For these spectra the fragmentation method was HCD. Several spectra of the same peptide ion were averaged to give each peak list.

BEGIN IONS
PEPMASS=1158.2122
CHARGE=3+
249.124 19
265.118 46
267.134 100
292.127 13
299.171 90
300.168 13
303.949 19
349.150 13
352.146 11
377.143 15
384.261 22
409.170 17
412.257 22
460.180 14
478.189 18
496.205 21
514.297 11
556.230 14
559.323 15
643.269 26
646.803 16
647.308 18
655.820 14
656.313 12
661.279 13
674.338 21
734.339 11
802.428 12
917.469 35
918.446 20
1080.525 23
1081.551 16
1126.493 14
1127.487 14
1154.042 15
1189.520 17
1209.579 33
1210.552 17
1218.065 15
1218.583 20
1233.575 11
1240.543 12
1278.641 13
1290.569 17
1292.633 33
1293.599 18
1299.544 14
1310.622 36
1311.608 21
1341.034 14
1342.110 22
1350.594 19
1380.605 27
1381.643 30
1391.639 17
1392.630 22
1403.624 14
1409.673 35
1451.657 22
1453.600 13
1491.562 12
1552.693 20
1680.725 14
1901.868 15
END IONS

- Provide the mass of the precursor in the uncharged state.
  From (m/z − 1.00728) × 3 we get 3471.615 Da.

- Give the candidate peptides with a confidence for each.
  IANLFDKDYETVYGYQTAGREYTLSGSYTF (prob. 0.99)

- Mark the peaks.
  267.134 y2 +TF | 661.279 y6 | 1380.605 y12 | 1451.657 y13 +A | 1552.693 y14 +T | 1680.725 y15 +Q | 299.171 b3 +IAN | 412.257 b4 +L | 559.323 b5 +F | 674.338 b6 +D | 802.428 b7 +K | 917.469 b8 +D | 1080.525 b9 +Y | 1209.579 b10 +E | 1310.622 b11 +T | 655.820 b11++ | 1409.673 b12 +V | 1218.065 b21++ | 249.124 y2-H2O | 556.230 y5-H2O | 643.269 y6-H2O | 656.313 b6-H2O | 1292.633 b11-H2O | 1293.599 b11-NH3 | 646.803 b11-H2O++ | 647.308 b11-NH3++ | 1391.639 b12-H2O | 1392.630 b12-NH3 | 1290.569 b22-H2O++ | 384.261 a4 | 265.118 int. YT | 292.127 int. YQ | 349.150 int. GYQ | 352.146 int. SYT | 409.170 int. GSYT | 1218.583 b21++ isotope | 1311.608 b11 isotope

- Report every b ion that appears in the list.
  b3, b4, b5, b6, b7, b8, b9, b10, b11, b12 and b21.

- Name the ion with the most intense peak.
  The identity of the m/z 267.134 peak is y2: the last 2 residues (TF), charge 1+.